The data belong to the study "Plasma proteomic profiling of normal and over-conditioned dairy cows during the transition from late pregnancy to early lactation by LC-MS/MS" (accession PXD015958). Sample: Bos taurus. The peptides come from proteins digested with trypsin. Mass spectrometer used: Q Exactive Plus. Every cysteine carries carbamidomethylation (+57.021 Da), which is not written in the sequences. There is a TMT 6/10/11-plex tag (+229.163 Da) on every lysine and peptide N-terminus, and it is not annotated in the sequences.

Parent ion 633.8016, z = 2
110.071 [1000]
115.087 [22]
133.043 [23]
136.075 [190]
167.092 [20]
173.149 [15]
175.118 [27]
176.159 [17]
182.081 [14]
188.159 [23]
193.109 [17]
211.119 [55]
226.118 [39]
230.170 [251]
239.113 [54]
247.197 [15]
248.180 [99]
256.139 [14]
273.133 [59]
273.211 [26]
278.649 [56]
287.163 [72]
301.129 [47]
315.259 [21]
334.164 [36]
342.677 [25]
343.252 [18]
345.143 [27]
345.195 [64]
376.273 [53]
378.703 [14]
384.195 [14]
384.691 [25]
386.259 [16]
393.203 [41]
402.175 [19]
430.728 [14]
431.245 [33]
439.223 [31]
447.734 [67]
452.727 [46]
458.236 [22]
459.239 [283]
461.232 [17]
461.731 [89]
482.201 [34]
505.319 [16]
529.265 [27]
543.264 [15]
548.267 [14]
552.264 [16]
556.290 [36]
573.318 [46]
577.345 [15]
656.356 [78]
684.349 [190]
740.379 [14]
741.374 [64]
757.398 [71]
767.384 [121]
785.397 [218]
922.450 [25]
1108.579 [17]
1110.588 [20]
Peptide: DNPQTHYY - firm
Molecular formula: C54[13C]4H80N13[15N]O18
Share of listed intensity explained: 73%
Stretches of unproven order: none
Peak labels: immonium H at 110.071; b2 at 459.239; tag ion at 230.170; b5 at 785.397; immonium Y at 136.075; b4 at 684.349; b5-18 at 767.384; b6^2+ at 461.731; a4 at 656.356; a5 at 757.398; b1 at 345.195; int. HY-28 at 273.133; int. TH-28 at 211.119; int. TH at 239.113; int. HY at 301.129; b6-18^2+ at 452.727; int. PQ at 226.118; b3 at 556.290; y3 at 482.201; a2 at 431.245; y2 at 345.143; b6 at 922.450; int. THY at 402.175; b7^2+ at 543.264; y1 at 182.081